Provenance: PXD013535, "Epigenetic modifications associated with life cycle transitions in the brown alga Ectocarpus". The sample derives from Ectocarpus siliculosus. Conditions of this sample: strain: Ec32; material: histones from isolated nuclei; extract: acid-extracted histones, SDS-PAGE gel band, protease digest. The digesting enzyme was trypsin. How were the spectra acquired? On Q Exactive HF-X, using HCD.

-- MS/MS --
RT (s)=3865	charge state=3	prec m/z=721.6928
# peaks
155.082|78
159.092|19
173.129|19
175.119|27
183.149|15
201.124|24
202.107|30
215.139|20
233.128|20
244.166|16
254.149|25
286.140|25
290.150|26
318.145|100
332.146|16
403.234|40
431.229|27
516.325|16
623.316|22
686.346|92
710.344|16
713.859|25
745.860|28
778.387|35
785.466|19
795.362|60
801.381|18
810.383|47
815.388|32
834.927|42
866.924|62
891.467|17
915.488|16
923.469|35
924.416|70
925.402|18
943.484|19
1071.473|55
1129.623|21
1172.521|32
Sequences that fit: {"GPYLLEALDTM[+15.9949]KEPTRPTD": "confident, 99%"}
PTMs: oxidation on M11 | Calculated monoisotopic mass: 2162.0565 Da | Precursor error: +0.0 ppm | Share of listed intensity explained: 57% | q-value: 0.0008 | From protein: Elongation factor 1-alpha (EEF1A2, D7FZS6) | Observed mass: 2162.057 Da
Peak labels: b2 (155.082); a3 (290.150); b3 (318.145); y3 (332.146); a4 (403.234); b4 (431.229); y6 (686.346); y12++ (710.344); y13-CH4SO++ (713.859); y13++ (745.860); y14-CH4SO++ (778.387); y14-H2O++ (801.381); y14++ (810.383); y7 (815.388); y15-CH4SO++ (834.927); y15++ (866.924); y16-CH4SO++ (891.467); y16++ (923.469); y8 (943.484)